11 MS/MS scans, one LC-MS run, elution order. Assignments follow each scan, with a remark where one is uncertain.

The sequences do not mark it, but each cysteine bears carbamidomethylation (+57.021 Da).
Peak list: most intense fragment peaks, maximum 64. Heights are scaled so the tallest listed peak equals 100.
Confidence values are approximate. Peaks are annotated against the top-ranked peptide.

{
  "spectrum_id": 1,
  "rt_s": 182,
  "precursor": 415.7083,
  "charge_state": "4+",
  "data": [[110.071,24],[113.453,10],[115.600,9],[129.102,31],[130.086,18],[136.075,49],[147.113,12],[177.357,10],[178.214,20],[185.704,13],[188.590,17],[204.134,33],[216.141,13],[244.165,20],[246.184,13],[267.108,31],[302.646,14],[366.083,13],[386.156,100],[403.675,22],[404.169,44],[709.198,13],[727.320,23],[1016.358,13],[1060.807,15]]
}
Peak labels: no ion series assigned
Plausible peptides: no confident match

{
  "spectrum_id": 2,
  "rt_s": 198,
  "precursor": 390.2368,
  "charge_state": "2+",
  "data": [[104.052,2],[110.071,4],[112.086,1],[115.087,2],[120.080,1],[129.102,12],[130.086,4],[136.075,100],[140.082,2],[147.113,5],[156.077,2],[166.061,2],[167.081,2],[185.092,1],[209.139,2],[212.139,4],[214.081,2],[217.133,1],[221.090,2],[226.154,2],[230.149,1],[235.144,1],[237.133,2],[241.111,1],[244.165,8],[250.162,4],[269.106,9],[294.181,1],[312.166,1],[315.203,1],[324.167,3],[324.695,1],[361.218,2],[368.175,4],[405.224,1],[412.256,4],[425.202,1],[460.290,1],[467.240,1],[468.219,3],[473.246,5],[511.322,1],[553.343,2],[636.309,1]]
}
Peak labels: no ion series assigned
Plausible peptides: no confident match

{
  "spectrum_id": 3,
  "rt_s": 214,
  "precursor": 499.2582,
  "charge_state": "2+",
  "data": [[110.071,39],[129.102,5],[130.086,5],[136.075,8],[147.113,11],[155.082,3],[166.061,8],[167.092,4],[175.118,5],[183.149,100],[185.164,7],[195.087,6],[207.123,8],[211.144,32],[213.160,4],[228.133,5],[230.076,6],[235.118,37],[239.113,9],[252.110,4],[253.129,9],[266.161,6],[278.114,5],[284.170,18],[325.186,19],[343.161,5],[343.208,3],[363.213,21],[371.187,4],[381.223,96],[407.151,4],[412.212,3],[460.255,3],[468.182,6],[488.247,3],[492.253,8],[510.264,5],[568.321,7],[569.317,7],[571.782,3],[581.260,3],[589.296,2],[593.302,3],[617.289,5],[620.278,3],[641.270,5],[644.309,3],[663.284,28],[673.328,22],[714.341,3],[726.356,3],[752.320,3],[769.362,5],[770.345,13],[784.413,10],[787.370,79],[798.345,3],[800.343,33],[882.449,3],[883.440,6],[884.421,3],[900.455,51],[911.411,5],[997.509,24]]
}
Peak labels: no ion series assigned
Plausible peptides: unidentified

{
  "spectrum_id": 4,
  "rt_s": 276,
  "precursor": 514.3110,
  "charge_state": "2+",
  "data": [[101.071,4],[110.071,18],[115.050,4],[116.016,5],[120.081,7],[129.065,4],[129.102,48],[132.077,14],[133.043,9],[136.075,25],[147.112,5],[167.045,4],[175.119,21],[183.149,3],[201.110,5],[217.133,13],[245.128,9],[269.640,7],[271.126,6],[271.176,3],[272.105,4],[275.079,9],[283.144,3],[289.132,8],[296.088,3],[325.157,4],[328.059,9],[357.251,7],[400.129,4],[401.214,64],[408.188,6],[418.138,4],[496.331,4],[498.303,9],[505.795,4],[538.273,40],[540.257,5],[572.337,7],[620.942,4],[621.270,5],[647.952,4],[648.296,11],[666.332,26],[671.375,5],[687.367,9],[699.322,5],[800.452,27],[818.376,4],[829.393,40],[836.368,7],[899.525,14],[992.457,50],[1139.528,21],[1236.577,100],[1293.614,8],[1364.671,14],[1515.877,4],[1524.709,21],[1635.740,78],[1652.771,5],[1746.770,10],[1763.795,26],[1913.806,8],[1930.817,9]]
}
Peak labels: 147.112 y1 +K, 800.452 y8, 899.525 y9 +V, 129.102 y1-H2O, 505.795 precursor-NH3++
Plausible peptides: {"KVTDPVGALK": "possible, 45%", "KVENTVLPK": "unlikely, 10%", "another sequence or form": "possible, 45%"}

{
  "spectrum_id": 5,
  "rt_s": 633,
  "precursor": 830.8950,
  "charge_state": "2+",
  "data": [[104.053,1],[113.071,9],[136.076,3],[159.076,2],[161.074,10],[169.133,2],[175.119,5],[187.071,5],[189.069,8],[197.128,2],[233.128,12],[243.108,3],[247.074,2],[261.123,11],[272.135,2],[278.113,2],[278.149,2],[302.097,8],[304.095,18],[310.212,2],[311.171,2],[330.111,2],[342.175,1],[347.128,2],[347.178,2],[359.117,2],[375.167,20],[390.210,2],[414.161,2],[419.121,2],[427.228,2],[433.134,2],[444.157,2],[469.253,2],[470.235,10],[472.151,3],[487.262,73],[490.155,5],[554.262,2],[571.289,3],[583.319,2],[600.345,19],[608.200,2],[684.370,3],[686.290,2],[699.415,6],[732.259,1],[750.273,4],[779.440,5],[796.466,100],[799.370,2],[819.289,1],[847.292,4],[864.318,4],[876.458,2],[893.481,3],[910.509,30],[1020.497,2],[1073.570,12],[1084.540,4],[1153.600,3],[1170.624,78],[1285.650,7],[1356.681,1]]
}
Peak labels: no ion series assigned
Plausible peptides: no reliable match

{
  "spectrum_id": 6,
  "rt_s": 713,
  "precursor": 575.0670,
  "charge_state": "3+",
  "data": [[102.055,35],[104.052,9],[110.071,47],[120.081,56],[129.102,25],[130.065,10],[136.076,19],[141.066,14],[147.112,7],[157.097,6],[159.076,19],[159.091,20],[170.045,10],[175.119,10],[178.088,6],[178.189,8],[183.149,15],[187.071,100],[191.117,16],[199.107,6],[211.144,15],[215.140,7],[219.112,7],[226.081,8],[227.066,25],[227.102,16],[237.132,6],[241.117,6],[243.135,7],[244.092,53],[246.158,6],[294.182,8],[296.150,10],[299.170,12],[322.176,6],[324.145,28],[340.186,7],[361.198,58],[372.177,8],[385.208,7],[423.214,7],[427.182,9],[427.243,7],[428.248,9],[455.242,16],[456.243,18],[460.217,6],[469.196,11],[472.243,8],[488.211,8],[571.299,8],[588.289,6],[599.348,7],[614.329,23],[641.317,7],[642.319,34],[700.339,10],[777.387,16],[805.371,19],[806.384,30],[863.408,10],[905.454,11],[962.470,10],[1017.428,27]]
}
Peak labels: no ion series assigned
Plausible peptides: not identified

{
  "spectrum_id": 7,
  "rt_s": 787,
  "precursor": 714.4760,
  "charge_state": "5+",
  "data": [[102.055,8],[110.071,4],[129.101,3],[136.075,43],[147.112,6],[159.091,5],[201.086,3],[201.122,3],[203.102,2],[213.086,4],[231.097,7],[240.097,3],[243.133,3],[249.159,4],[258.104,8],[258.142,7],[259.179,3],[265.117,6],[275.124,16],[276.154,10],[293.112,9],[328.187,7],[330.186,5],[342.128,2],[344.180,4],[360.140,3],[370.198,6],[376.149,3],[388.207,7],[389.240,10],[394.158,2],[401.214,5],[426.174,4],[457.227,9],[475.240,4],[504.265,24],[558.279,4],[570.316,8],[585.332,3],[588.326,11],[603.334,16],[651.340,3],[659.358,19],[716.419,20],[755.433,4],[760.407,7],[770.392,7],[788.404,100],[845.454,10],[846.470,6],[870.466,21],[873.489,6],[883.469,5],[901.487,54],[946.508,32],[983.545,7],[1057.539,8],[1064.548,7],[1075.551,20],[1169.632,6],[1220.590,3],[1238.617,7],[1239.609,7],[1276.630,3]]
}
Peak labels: no ion series assigned
Plausible peptides: not identified

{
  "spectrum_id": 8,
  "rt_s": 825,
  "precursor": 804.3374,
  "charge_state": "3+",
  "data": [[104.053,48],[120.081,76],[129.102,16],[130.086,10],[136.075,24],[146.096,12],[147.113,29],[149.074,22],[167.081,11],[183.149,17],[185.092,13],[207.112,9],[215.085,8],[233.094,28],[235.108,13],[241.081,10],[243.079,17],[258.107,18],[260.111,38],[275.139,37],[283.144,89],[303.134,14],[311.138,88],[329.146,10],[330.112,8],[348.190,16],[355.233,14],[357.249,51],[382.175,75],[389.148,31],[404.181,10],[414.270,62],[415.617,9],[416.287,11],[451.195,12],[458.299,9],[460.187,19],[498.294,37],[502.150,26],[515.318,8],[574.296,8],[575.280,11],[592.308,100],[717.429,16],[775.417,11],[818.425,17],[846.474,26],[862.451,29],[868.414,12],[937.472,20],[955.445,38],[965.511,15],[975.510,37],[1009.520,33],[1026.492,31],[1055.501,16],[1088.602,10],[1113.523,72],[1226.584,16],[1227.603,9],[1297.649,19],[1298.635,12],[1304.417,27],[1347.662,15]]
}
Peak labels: no ion series assigned
Plausible peptides: unidentified

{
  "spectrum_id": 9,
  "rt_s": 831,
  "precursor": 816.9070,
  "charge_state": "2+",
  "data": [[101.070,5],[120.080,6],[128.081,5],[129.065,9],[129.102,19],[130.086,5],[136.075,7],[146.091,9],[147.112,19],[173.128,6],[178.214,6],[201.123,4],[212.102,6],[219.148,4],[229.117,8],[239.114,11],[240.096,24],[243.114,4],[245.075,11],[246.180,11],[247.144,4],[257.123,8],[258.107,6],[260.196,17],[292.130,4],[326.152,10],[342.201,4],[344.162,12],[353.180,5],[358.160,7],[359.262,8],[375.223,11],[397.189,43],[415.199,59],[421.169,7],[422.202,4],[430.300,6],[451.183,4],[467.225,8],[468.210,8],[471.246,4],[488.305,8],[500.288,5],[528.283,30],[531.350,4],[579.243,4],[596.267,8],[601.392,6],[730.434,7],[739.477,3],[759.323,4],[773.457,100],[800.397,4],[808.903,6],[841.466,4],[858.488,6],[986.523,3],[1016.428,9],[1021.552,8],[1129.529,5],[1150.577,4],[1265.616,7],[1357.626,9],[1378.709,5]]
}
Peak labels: no ion series assigned
Plausible peptides: no reliable match

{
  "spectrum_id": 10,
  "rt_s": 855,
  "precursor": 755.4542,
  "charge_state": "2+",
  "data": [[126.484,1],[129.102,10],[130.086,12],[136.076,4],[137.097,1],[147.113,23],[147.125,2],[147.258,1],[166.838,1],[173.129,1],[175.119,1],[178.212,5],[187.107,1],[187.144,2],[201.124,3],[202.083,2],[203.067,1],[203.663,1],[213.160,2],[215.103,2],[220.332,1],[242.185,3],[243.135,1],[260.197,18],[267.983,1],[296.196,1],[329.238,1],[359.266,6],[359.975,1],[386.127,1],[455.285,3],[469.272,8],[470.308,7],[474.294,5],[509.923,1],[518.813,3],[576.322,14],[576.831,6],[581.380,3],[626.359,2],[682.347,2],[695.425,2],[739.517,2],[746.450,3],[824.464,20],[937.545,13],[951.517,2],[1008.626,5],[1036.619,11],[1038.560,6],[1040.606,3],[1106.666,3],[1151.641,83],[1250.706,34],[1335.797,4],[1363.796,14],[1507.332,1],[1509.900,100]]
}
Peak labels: no ion series assigned
Plausible peptides: no peptide assigned

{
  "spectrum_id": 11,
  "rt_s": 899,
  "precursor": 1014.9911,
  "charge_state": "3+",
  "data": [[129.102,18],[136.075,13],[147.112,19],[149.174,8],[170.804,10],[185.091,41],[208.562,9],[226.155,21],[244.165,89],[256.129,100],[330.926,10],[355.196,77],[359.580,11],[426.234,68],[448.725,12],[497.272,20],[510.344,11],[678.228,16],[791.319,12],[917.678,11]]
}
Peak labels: no ion series assigned
Plausible peptides: no peptide assigned

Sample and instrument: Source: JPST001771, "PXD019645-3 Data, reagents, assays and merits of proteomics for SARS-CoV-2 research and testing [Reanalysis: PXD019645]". Recorded for this sample: material: cells. The peptides come from proteins digested with trypsin. The mass spectrometer used for acquisition was Orbitrap Fusion Lumos.